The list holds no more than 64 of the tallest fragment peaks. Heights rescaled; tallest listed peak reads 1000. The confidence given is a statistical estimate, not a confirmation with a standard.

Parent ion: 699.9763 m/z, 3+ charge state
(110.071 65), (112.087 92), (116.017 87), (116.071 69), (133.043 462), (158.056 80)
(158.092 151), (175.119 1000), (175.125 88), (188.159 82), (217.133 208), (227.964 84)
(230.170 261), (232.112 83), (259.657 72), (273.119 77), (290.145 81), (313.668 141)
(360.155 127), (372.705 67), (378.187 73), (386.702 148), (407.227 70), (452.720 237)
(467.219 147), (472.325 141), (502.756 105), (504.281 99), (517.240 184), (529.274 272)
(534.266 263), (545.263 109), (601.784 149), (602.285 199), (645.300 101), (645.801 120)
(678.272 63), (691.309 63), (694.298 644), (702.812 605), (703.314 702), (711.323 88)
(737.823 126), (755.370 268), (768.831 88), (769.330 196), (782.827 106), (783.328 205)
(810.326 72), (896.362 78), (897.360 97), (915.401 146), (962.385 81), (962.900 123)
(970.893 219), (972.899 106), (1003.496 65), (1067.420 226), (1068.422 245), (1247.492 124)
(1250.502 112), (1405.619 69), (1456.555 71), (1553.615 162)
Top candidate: (tmt)-C(cam)RPEC(cam)VGNSDC(cam)PFDR
Conf.: high, 99%
Modifications: a TMT 6/10/11-plex tag on the N-terminus, carbamidomethylation on C1, carbamidomethylation on C5 and carbamidomethylation on C11
Elemental formula: C81[13C]4H133N26[15N]O29S3
Calculated monoisotopic mass: 2096.9029 Da
Mass error: +2.0 ppm
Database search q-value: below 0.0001
Source protein: Dumpy, isoform Q (dpy, M9PB30)
Protein positions: 9197-9211
Taxon: Drosophila melanogaster
Neutral mass: 2096.907 Da
Stretches of unproven order: C1-E4, C5-V6, G7-N8, P12-F13
What each peak is:
(110.071 65) [none], (112.087 92) [imm R-NH3], (116.017 87) [none], (116.071 69) [none], (133.043 462) [imm C(cam)], (158.056 80) [none]
(158.092 151) [y1-NH3], (175.119 1000) [y1], (175.125 88) [none], (188.159 82) [none], (217.133 208) [none], (227.964 84) [none]
(230.170 261) [cleaved tag], (232.112 83) [none], (259.657 72) [none], (273.119 77) [y2-NH3], (290.145 81) [y2], (313.668 141) [b3-NH3²⁺]
(360.155 127) [int. PFD], (372.705 67) [none], (378.187 73) [b4-NH3²⁺], (386.702 148) [b4²⁺], (407.227 70) [none], (452.720 237) [none]
(467.219 147) [none], (472.325 141) [none], (502.756 105) [none], (504.281 99) [none], (517.240 184) [y4-NH3], (529.274 272) [b2-NH3]
(534.266 263) [y4], (545.263 109) [none], (601.784 149) [b8²⁺], (602.285 199) [b8²⁺ isotope], (645.300 101) [b9²⁺], (645.801 120) [b9²⁺ isotope]
(678.272 63) [none], (691.309 63) [none], (694.298 644) [y5], (702.812 605) [b10²⁺], (703.314 702) [b10²⁺ isotope], (711.323 88) [none]
(737.823 126) [none], (755.370 268) [b4-NH3], (768.831 88) [none], (769.330 196) [none], (782.827 106) [b11²⁺], (783.328 205) [none]
(810.326 72) [none], (896.362 78) [y7], (897.360 97) [none], (915.401 146) [b5-NH3], (962.385 81) [none], (962.900 123) [none]
(970.893 219) [none], (972.899 106) [none], (1003.496 65) [none], (1067.420 226) [y9], (1068.422 245) [y9 isotope], (1247.492 124) [none]
(1250.502 112) [none], (1405.619 69) [none], (1456.555 71) [none], (1553.615 162) [none]

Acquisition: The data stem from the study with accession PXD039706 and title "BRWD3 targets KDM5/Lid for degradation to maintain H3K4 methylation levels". The sample material stems from Drosophila melanogaster. The enzyme used for digestion was trypsin. The fragmentation method was HCD, and the measurements were made on Orbitrap Fusion.